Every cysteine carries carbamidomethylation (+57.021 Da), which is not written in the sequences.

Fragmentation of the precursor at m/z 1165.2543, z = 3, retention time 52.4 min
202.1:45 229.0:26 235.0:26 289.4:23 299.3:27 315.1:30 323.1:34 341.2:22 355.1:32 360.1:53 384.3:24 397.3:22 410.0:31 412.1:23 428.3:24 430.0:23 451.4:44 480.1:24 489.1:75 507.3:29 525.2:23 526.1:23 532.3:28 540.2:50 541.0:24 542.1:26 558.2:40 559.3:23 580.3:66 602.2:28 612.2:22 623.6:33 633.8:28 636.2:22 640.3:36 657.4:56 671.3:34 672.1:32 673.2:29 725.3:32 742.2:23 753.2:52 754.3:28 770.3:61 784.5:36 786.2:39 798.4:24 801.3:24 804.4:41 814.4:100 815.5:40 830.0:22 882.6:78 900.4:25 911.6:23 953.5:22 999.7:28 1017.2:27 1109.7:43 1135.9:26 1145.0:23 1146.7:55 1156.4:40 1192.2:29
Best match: VENSNLLFPPQQEPHPPIYFGGSSQAGIEAAAK - 90%
Modified residues: none; Molecular formula: C158H237N41O49; Calculated mass: 3492.7314 Da; Protein: Alkanesulfonate monooxygenase (ssuD, P40402); Protein positions: 155-187; Measured neutral mass: 3492.741 Da; Order taken from the database: V1-E2, N3-S4, N5-L6, F8-P10, Q11-E13, P14-H15, P16-F20, G21-G27, A30-K33
Ion assignments: 882.6 = y(18)++; 489.1 = y(5); 770.3 = b(7); 657.4 = b(6); 1146.7 = y(13); 360.1 = y(4); 315.1 = a(3); 1192.2 = y(23)++; 602.2 = y(6); 999.7 = y(20)++; 229.0 = b(2); 900.4 = b(8)-NH3; 526.1 = b(5)-H2O; 412.1 = b(4)-H2O; 430.0 = b(4)

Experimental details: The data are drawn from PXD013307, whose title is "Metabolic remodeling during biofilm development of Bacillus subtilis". organism=Bacillus subtilis subsp. subtilis NCIB 3610 = ATCC 6051 = DSM 10. Conditions of this sample: strain: NCIB 3610; material: pellicle biofilm cells; time: 32 h. The peptides result from digestion with trypsin. Dissociation method: HCD. Fragments were measured at unit resolution, so match them within 0.5 m/z.